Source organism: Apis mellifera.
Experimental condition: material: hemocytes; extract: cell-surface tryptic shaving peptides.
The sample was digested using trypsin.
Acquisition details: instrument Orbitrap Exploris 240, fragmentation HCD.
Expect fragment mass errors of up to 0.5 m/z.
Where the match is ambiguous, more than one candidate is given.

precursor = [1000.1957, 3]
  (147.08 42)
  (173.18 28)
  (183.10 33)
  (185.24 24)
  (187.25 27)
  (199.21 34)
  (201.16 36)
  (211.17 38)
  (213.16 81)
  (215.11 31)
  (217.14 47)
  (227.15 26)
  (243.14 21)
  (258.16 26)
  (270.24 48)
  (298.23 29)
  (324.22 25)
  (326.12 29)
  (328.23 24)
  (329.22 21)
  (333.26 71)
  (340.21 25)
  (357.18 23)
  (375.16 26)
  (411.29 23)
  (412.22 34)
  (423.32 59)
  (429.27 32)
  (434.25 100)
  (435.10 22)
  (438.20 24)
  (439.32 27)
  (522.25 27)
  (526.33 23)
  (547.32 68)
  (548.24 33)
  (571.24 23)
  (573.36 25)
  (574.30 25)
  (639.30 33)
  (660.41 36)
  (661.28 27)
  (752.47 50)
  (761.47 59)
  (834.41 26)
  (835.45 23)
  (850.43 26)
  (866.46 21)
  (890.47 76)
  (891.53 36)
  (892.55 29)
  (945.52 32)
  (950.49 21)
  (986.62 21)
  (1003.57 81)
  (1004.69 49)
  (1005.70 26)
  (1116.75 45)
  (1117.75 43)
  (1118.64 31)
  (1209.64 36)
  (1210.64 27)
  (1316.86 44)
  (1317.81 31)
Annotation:
* 147.08 = y1
* 217.14 = b2
* 258.16 = y2-H2O
* 333.26 = y3
* 429.27 = b4
* 434.25 = y4
* 435.10 = y4 13C
* 526.33 = b5
* 547.32 = y5
* 548.24 = y5 13C
* 639.30 = b6
* 660.41 = y6
* 752.47 = b7
* 761.47 = y7
* 866.46 = b8
* 890.47 = y8
* 891.53 = y8 13C
* 950.49 = b9-NH3
* 986.62 = y9-NH3
* 1003.57 = y9
* 1004.69 = y9 13C
* 1116.75 = y10
* 1209.64 = b11
* 1210.64 = b11 13C
* 1316.86 = y12
* 1317.81 = y12 13C
Peptide matches:
- TDPDPILNTLESADTVSLLLETILTGEK (confidence 99%)
Formula: C131H220N30O49; Intensity explained: 49%; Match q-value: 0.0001; Protein match: Serine/threonine-protein phosphatase 6 regulatory subunit 3 isoform X1 (551486, A0A7M7GTI9)